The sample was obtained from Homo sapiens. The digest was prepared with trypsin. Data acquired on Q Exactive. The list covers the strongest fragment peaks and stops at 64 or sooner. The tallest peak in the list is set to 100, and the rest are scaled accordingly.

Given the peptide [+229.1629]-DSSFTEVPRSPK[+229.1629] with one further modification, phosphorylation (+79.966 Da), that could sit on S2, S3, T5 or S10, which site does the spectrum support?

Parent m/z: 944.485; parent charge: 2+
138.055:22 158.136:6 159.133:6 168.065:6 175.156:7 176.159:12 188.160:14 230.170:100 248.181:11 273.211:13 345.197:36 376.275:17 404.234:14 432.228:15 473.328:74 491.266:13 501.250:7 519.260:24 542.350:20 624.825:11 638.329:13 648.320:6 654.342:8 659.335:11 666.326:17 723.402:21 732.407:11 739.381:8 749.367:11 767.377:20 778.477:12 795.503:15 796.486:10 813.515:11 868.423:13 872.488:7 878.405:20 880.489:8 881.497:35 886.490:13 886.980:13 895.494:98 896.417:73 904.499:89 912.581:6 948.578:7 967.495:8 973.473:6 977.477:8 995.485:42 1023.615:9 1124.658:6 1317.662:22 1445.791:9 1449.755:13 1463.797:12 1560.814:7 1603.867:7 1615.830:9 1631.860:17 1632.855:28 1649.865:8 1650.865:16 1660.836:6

It sits on S10: [+229.1629]-DSSFTEVPRS[+79.9663]PK[+229.1629]. b(5) at 767.377, b(6) at 896.417 and b(7) at 995.485 can be explained by S10 but not by T5. The fragment evidence, b(3) at 519.260, b(6) at 896.417 and b(7) at 995.485, agrees with S10 but not with S3. Fits S10, not S2: b(3) at 519.260, b(6) at 896.417 and b(7) at 995.485.

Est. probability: 99%
Explained peaks:
m/z 376.275: y(1) +K[+229.1629]
m/z 473.328: y(2) +P
m/z 345.197: b(1) +[+229.1629]-D
m/z 432.228: b(2) +S
m/z 519.260: b(3) +S
m/z 666.326: b(4) +F
m/z 767.377: b(5) +T
m/z 896.417: b(6) +E
m/z 995.485: b(7) +V
m/z 624.825: b(9)^2 +PR
m/z 542.350: y(3)-H3PO4
m/z 795.503: y(5)-H3PO4
m/z 1023.615: y(7)-H3PO4
m/z 1124.658: y(8)-H3PO4
m/z 1445.791: y(11)-H3PO4
m/z 723.402: y(11)-H3PO4^2
m/z 501.250: b(3)-H2O
m/z 648.320: b(4)-H2O
m/z 749.367: b(5)-H2O
m/z 878.405: b(6)-H2O
m/z 977.477: b(7)-H2O
m/z 1317.662: b(10)-H3PO4
m/z 659.335: b(10)-H3PO4^2
m/z 404.234: a(2)
m/z 491.266: a(3)
m/z 739.381: a(5)
m/z 868.423: a(6)
m/z 967.495: a(7)
m/z 895.494: precursor-H3PO4^2
m/z 230.170: cleaved tag